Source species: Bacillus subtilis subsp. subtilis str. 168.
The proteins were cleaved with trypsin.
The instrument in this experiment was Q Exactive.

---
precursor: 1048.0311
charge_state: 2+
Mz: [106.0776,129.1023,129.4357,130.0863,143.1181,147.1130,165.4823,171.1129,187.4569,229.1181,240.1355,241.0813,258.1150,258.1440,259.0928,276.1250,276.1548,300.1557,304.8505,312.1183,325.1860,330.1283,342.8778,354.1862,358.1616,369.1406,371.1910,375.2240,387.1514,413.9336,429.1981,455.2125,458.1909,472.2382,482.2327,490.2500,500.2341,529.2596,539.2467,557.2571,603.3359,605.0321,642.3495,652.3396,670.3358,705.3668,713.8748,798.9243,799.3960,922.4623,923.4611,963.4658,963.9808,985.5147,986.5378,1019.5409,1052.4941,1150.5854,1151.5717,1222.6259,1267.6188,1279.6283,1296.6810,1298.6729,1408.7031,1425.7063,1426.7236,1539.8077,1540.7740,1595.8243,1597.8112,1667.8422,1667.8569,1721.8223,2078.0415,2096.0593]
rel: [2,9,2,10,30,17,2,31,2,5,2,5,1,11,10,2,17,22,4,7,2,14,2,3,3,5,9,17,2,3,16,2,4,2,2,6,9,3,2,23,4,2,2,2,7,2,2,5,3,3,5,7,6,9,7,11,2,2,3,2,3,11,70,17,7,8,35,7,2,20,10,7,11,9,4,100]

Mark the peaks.
y1 = 147.1130 | y2 = 276.1548 | y3 = 375.2240 | y4 = 490.2500 | y5 = 603.3359 | y11 = 1296.6810 | y14 = 1595.8243 | b2 = 171.1129 | b3 = 300.1557 | b4 = 429.1981 | b5 = 500.2341 | b6 = 557.2571 | b7 = 670.3358 | y1-H2O = 129.1023 | y1-NH3 = 130.0863 | y2-H2O = 258.1440 | y4-H2O = 472.2382 | y12-NH3 = 1408.7031 | b6-H2O = 539.2467 | a2 = 143.1181 | a6 = 529.2596 | a7 = 642.3495 | internal VE = 229.1181 | internal EE-H2O = 241.0813 | internal EE = 259.0928 | internal EEA-H2O = 312.1183 | internal EEA = 330.1283 | internal VEE = 358.1616 | internal EAGI = 371.1910 | internal EEAG = 387.1514 | internal PEID = 455.2125

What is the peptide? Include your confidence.
AVEEAGIEPVDRPEIDVEK
Probability correct: 0.99
Runners-up: none close

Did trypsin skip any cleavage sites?
Zero missed sites.